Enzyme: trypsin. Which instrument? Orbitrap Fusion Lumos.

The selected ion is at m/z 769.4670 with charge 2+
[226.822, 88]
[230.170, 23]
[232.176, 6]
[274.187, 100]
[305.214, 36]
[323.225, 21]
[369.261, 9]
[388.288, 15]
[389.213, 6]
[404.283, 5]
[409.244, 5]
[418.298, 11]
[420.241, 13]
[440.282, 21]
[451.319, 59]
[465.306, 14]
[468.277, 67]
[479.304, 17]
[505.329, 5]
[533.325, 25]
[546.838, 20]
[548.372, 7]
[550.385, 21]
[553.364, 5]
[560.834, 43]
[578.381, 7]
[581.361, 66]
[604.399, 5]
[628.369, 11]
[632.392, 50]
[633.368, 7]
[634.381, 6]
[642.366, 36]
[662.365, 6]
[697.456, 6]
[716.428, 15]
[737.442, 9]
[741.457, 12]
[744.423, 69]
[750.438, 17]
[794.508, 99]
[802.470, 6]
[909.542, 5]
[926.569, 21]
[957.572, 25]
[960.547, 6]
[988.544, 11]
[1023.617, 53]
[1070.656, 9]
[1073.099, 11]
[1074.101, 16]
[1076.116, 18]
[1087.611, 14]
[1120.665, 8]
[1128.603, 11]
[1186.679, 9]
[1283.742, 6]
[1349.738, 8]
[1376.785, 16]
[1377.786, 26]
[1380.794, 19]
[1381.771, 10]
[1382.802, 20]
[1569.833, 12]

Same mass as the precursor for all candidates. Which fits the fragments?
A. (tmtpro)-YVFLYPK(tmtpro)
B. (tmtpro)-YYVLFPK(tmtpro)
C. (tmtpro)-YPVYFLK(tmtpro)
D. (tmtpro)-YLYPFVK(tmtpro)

D, (tmtpro)-YLYPFVK(tmtpro). How many b and y ions match? 5 for A, 5 for B, 4 for C and 11 for D.

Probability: 0.99
Identified fragments: intact tag = 305.214 | a1 = 440.282 | y1 = 451.319 | b1 = 468.277 | y2 = 550.385 | a2 = 553.364 | b2 = 581.361 | y3 = 697.456 | a3 = 716.428 | b3 = 744.423 | y4 = 794.508 | y5 = 957.572 | a5 = 960.547 | b5 = 988.544 | y6 = 1070.656 | b6 = 1087.611